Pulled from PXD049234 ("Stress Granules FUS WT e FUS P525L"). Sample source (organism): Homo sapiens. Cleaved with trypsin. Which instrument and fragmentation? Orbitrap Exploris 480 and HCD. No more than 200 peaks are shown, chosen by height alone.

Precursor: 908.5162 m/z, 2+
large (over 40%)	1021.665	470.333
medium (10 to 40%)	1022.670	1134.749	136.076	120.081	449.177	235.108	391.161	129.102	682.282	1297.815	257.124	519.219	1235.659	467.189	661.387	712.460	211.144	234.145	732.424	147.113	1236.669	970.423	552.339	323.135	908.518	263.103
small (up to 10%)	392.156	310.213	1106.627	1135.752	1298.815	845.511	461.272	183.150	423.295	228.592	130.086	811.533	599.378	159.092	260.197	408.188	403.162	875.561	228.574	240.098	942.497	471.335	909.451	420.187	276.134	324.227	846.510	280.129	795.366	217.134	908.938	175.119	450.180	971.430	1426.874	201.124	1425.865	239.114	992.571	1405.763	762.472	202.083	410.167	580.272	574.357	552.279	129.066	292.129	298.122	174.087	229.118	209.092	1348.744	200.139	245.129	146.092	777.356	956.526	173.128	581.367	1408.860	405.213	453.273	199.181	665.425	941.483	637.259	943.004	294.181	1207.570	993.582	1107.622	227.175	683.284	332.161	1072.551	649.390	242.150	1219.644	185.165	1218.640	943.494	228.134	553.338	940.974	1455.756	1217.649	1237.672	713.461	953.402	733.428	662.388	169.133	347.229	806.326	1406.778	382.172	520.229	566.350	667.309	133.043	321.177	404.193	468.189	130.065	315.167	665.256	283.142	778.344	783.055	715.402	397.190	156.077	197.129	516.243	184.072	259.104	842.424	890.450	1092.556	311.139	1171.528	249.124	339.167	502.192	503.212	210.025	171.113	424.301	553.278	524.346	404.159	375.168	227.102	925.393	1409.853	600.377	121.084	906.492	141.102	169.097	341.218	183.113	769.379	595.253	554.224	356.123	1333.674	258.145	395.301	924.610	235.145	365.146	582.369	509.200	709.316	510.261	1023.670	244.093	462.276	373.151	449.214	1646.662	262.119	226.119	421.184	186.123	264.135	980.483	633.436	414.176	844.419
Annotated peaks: 147.113 [y1]; 260.197 [y2]; 470.333 [y4]; 599.378 [y5]; 712.460 [y6]; 811.533 [y7]; 924.610 [y8]; 1021.665 [y9]; 1134.749 [y10]; 1297.815 [y11]; 1425.865 [y12]; 263.103 [b2]; 391.161 [b3]; 519.219 [b4]; 682.282 [b5]; 795.366 [b6]; 1217.649 [b10]; 129.102 [y1-H2O]; 130.086 [y1-NH3]; 581.367 [y5-H2O]; 373.151 [b3-H2O]; 502.192 [b4-NH3]; 665.256 [b5-NH3]; 777.356 [b6-H2O]; 778.344 [b6-NH3]; 235.108 [a2]; 908.518 [parent++]; 183.150 [internal LP-CO]; 199.181 [internal LI-CO]; 209.092 [internal EP-H2O]; 211.144 [internal LP]; 227.102 [internal EP]; 227.175 [internal LI]; 257.124 [internal QQ]; 264.135 [internal QY-CO]; 276.134 [internal FQ]; 292.129 [internal QY]; 310.213 [internal PLV]; 324.227 [internal LPL]; 404.193 [internal FQQ]; 405.213 [internal QYL]; 420.187 [internal QQY]; 423.295 [internal LPLV]; 453.273 [internal IEPL]; 552.339 [internal PLVIE]; 649.390 [internal PLVIEP]; 120.081 [immonium F]; 136.076 [immonium Y]; 121.084 [immonium F isotope]; 424.301 [internal LPLV isotope]; 471.335 [y4 isotope]; 553.338 [internal PLVIE isotope]; 582.369 [y5-H2O isotope]; 600.377 [y5 isotope]; 683.284 [b5 isotope]; 713.461 [y6 isotope]; 1022.670 [y9 isotope]; 1023.670 [y9 2nd isotope]; 1135.752 [y10 isotope]; 1298.815 [y11 isotope]; 1426.874 [y12 isotope]
Ranking:
1. DFQQYLPLVIEPLIK (99%)
Modified residues: none
Error: -0.2 ppm
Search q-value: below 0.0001
Source protein: Ran-binding protein 6 (RANBP6, O60518)
Position in protein: 626-640
Observed mass: 1815.018 Da
Order not fixed by the main ion series: D1-F2, P12-L13